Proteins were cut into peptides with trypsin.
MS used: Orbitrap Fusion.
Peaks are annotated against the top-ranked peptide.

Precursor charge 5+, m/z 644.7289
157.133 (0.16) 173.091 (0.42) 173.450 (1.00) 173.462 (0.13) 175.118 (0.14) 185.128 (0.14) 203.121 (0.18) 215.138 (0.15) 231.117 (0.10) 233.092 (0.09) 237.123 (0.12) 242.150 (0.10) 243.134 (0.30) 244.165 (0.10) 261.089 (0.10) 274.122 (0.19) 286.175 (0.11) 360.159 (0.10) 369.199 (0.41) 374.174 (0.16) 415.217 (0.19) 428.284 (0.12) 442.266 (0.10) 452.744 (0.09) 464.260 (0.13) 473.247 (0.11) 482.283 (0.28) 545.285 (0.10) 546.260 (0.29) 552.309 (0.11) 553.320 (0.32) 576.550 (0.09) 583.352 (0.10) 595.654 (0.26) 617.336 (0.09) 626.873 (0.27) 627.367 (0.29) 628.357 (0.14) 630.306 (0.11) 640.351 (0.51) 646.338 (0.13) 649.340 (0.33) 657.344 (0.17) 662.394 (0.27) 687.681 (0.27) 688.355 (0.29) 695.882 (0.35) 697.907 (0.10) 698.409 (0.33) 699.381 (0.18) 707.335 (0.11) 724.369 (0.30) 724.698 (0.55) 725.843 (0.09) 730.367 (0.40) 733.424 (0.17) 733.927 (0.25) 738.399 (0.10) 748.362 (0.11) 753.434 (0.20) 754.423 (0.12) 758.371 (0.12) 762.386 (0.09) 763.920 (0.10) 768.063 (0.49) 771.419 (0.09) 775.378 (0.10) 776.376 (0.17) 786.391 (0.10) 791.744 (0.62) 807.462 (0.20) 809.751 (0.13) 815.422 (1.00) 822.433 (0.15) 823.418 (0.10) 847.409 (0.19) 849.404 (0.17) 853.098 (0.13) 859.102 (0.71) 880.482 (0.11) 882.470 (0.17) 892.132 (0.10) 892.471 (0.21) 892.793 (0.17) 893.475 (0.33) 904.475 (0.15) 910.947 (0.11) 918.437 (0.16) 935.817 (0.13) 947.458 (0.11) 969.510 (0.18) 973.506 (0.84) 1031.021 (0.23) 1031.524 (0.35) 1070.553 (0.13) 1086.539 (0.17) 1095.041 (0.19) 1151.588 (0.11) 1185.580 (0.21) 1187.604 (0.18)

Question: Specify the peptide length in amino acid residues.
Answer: 30 residues.

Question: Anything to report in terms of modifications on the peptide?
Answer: Modifications to report: none.

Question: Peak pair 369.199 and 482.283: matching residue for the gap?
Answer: That is a gap of 113.084, so it matches leucine or isoleucine (L/I) (residue mass 113.084).

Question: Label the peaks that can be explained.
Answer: y1 (175.118) | y3 (369.199) | y4 (482.283) | y5 (553.320) | y6 (640.351) | y7 (753.434) | y8 (882.470) | y9 (969.510) | y10 (1070.553) | y11 (1185.580) | y12^2 (657.344) | y18^2 (973.506) | y18^3 (649.340) | y19^2 (1031.021) | y19^3 (687.681) | y20^2 (1095.041) | y20^3 (730.367) | y21^2 (1151.588) | y21^3 (768.063) | y22^3 (791.744) | y23^3 (815.422) | y24^3 (859.102) | y25^3 (892.132) | b2 (173.091) | b3 (286.175) | b4 (415.217) | b5 (546.260) | b8 (847.409) | b9 (918.437) | b10 (1031.524) | y20-17^2 (1086.539) | int. AI-28 (157.133) | int. AI (185.128) | int. MV-28 (203.121) | int. IE-28 (215.138) | int. MV (231.117) | int. LQ (242.150) | int. IE (243.134) | int. EM (261.089) | int. MAA (274.122) | int. EMV (360.159) | int. IEM (374.174) | y25^3 iso1 (892.471)

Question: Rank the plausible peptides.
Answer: TAIEMVMAALQDPEHGVIKDTSEISAIGHR
Confidence: 0.99
Also possible: n/a

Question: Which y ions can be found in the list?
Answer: y1, y3, y4, y5, y6, y7, y8, y9, y10, y11, y12, y18, y19, y20, y21, y22, y23, y24 and y25.

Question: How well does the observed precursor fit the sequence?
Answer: The calculated m/z comes out at 644.7286, for an error of +0.5 ppm.

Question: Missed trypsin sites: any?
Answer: Cleavage was missed after K19, for a total of 1.